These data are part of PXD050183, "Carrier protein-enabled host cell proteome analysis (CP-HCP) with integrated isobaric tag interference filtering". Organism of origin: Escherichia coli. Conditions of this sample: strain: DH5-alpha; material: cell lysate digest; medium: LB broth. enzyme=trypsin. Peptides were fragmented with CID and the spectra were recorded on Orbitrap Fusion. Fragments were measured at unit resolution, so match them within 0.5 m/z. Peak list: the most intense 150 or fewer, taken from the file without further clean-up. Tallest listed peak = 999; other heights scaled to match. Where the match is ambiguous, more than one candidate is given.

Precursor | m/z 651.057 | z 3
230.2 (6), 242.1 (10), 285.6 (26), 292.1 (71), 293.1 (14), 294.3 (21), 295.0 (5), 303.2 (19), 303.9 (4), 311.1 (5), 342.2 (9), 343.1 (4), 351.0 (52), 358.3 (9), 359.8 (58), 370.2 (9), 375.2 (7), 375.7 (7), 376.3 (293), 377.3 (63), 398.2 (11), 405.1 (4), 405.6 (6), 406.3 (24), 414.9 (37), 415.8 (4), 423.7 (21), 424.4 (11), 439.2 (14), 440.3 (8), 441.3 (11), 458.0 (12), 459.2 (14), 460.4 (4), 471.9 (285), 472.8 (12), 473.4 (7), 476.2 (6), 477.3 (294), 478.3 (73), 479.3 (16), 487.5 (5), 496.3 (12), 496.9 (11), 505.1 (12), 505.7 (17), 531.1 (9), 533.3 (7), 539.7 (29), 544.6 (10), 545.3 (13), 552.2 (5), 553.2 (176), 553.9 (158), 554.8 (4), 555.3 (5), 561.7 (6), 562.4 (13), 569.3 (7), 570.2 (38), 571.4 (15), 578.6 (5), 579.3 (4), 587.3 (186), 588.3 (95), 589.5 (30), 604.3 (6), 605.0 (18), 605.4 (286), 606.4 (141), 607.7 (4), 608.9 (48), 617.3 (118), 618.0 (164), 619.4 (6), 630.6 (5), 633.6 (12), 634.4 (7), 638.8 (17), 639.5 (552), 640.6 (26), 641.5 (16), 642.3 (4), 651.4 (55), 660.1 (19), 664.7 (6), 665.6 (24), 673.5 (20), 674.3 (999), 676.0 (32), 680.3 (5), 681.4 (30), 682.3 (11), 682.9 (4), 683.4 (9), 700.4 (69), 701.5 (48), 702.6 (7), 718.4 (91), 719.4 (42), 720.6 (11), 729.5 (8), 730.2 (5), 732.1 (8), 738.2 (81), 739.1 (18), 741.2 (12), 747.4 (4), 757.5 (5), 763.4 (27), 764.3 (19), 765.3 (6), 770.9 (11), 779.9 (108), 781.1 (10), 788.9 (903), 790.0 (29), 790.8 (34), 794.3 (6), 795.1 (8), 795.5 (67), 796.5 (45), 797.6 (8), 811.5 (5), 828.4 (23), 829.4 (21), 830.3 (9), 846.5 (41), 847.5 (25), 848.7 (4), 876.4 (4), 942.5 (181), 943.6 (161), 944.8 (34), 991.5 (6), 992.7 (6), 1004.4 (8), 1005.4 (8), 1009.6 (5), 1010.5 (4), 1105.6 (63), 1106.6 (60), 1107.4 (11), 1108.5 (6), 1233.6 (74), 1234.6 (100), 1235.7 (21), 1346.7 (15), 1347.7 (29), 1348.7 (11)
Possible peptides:
1. [+229.1629]-QLPLNFYQIQTK[+229.1629]	very strong
Mods: a TMT 6/10/11-plex tag on the N-terminus and a TMT 6/10/11-plex tag on K12 | Chemical formula: C86[13C]8H149N19[15N]2O23 | Calculated monoisotopic mass: 1950.1344 Da | Explained intensity: 62% | Precursor neutral mass: 1950.149 Da
Peak identities: 359.8: y4++ | 376.3: y1+ | 377.3: y1+ 13C | 423.7: y5++ | 471.9: b6++ | 477.3: y2+ | 478.3: y2+ 13C | 553.2: b7++ | 587.3: y3-H2O+ | 605.4: y3+ | 606.4: y3+ 13C | 617.3: b8++ | 674.3: b9++ | 681.4: b4+ | 682.3: b4+ 13C | 700.4: y4-H2O+ | 718.4: y4+ | 719.4: y4+ 13C | 738.2: b10++ | 779.9: b11-H2O++ or b11-NH3++ | 788.9: b11++ | 795.5: b5+ | 828.4: y5-H2O+ | 846.5: y5+ | 847.5: y5+ 13C | 942.5: b6+ | 1105.6: b7+ | 1233.6: b8+